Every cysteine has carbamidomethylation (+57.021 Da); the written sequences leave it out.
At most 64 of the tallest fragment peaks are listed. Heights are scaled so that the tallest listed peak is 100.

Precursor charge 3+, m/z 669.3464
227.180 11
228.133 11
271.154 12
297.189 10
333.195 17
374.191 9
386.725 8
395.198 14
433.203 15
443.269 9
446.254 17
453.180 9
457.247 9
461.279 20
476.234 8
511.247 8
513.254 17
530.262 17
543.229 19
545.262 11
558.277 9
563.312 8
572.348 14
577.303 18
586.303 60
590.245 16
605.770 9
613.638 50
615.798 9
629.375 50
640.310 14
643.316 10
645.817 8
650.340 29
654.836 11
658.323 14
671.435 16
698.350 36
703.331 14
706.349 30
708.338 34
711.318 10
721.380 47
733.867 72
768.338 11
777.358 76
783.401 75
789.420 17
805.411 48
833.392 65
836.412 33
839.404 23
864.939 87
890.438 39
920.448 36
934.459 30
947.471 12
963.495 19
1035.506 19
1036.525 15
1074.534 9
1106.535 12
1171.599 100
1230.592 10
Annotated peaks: y5 (563.312); y6 +S (650.340); y7 +A (721.380); y8 +N[+0.9840] (836.412); y11 +HEQ (1230.592); y11++ (615.798); y14++ +HAD (777.358); y16++ +IL (890.438); b2 +IL (227.180); y14-H2O++ (768.338); b10-NH3++ (577.303)
Peptide candidates:
1) ILILHADHEQN[+0.9840]ASTSTVR | uncertain
Precursor neutral mass: 2005.017 Da

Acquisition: Proteolysis was carried out with trypsin.